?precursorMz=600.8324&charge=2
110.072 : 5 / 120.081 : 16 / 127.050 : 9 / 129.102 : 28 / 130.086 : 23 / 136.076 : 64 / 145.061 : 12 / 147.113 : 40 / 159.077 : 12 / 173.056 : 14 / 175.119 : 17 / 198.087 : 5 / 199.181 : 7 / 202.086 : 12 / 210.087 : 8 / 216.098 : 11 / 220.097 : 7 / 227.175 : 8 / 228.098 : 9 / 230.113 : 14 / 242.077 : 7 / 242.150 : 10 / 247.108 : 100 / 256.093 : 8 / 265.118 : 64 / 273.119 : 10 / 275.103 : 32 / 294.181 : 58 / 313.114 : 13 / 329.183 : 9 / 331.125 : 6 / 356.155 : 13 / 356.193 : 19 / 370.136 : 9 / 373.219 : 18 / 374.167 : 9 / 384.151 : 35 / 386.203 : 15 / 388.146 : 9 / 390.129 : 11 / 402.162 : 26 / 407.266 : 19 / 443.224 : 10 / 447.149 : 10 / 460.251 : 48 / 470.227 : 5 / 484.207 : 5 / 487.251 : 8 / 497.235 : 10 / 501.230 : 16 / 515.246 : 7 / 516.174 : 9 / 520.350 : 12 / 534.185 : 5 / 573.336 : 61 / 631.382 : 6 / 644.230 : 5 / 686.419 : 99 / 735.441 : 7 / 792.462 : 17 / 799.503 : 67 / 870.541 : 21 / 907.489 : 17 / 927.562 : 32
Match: N(deam)GTGAIILSPTR (0.99)
Chemical formula: C51H89N15O18
Mass error: -0.6 ppm
Share of listed intensity explained: 48%
Bonds covered: 9 of 11
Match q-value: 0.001
Residues the ladder does not order: N1-G2, P10-T11
Ions assigned:
y6 686.419
y7 799.503
y5 573.336
y4 460.251
b5-H2O 384.151
y9 927.562
b5 402.162
y8 870.541
y3-NH3 356.193
y3 373.219
y1 175.119
b10-H2O 907.489
b2 173.056
TGA internal 230.113
b4-H2O 313.114
a2 145.061
GT internal 159.077
GTG internal 216.098
b6-H2O 497.235
y4-NH3 443.224
GAI internal 242.150
a5 374.167
b3-H2O 256.093
II internal 227.175
a6 487.251
II-CO internal 199.181
b6 515.246
b4 331.125
GTG-H2O internal 198.087

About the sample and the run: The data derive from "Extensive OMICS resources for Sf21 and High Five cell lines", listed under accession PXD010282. Species in the dataset: Spodoptera frugiperda and Trichoplusia ni. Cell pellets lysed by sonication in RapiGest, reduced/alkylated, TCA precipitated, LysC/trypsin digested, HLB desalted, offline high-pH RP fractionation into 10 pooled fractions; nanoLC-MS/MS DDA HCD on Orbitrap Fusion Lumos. enzyme=trypsin. The peak lists were processed by MaxQuant, which moves fragments of known charge to their 1+ m/z.